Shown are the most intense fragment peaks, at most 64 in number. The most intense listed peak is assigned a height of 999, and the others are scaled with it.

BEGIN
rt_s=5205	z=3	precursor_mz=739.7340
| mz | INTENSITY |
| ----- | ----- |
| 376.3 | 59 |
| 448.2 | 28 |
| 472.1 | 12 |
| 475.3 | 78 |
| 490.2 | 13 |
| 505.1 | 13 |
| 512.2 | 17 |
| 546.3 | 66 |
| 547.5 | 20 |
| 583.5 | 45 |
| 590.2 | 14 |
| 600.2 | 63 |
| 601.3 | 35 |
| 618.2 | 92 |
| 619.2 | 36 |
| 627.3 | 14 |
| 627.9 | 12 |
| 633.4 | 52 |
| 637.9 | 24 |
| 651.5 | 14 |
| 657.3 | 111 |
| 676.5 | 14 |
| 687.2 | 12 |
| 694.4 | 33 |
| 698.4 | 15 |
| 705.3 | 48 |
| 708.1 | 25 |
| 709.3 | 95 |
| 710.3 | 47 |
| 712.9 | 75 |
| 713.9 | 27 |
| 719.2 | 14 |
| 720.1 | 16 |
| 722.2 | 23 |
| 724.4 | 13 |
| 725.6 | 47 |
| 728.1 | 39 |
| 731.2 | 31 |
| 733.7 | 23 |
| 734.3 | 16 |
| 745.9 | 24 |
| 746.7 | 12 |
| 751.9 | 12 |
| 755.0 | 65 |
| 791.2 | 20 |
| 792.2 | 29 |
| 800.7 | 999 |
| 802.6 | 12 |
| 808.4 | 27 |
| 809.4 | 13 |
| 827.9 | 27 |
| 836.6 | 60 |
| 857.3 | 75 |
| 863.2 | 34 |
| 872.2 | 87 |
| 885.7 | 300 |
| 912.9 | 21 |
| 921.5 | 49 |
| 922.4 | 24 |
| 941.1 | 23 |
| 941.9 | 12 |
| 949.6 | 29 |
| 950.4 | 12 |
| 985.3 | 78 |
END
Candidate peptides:
* FTAQGLPDLNHSQVYAVK[TMT6plex] (99%)
Modified residues: a TMT 6/10/11-plex tag on K18 | Molecular formula: C98[13C]4H158N25[15N]O29 | Error: +0.4 ppm | Bonds covered: 11 of 17 | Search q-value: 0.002 | Protein match: Regulator of nonsense transcripts 1 (Upf1, Q9EPU0) | Order taken from the database: F1-T2, G5-L6, P7-D8, N10-Q13
Peak identities: 376.3 is y1, 448.2 is b4, 475.3 is y2, 546.3 is y3, 618.2 is b6, 619.2 is b6 M+1, 637.9 is y9++, 657.3 is y16+++, 694.4 is y10++, 705.3 is b13++, 709.3 is y4, 710.3 is y4 M+1, 755.0 is b14++, 800.7 is y12++, 808.4 is y5, 809.4 is y5 M+1, 872.2 is b16++, 885.7 is y14++, 921.5 is b17++, 949.6 is y15++

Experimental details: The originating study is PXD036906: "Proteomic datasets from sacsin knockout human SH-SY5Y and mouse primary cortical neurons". The biological source of the sample is Mus musculus. Peptides were produced with trypsin as the protease. Acquired with CID fragmentation. Fragment masses are of low resolution, good to about 0.5 m/z.